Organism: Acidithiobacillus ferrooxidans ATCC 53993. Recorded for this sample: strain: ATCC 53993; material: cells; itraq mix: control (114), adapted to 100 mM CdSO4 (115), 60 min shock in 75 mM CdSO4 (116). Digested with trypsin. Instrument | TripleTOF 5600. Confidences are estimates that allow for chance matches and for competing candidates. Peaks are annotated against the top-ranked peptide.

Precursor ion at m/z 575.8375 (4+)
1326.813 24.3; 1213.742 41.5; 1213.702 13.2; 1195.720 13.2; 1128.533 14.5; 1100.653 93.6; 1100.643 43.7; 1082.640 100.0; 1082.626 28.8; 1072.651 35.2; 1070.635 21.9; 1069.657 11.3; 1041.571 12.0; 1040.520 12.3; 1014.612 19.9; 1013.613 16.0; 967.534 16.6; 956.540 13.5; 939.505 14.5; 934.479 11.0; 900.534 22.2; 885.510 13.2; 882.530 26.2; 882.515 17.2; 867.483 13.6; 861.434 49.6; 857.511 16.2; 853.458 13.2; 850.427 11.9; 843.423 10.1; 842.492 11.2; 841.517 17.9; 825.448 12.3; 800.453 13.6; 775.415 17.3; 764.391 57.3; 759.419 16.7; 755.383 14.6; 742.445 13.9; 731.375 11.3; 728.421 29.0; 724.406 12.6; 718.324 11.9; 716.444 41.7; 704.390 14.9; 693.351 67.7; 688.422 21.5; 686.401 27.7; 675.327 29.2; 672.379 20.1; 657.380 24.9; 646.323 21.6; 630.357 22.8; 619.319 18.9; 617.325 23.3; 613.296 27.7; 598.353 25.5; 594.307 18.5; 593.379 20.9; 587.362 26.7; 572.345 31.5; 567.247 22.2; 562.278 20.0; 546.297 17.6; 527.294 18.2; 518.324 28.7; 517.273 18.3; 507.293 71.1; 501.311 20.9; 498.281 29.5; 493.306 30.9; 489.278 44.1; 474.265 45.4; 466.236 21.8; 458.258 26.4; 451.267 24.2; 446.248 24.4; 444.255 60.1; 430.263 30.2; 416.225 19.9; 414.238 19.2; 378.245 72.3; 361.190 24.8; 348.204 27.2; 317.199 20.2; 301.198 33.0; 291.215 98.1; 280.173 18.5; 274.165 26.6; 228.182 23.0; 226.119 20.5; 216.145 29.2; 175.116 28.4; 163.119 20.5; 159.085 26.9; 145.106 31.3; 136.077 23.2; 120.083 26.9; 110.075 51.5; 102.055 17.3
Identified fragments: {"y(1)+": 291.215, "y(2)+": 378.245, "y(3)+": 507.293, "y(5)+": 693.351, "y(6)+": 764.391, "y(7)+": 861.434, "b(1)+": 216.145, "b(3)+": 444.255, "b(4)+": 716.444, "b(6)+": 900.534, "b(7)+": 1013.613, "b(8)+": 1100.653, "b(9)+": 1213.742, "b(10)+": 1326.813, "y(3)-H2O+": 489.278, "y(5)-H2O+": 675.327, "y(7)-H2O+": 843.423, "b(6)-H2O+": 882.530, "b(8)-H2O+": 1082.640, "b(9)-H2O+": 1195.720, "a(8)+": 1072.651, "PAG internal": 226.119, "LDK(+144.10) internal": 501.311, "imm(E)": 102.055, "b(7)+ isotope": 1014.612}
Peptide candidates:
#1 (+144.10)-ALDK(+144.10)PSLSIILPAGEESK(+144.10), 99%
PTMs: an iTRAQ 4-plex tag on the N-terminus, an iTRAQ 4-plex tag on K4 and an iTRAQ 4-plex tag on K18
Calculated mass: 2299.3364 Da
Explained intensity: 40%
Bonds covered: 14 of 17
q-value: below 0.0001
Species: Acidithiobacillus ferrooxidans
Precursor neutral mass: 2299.321 Da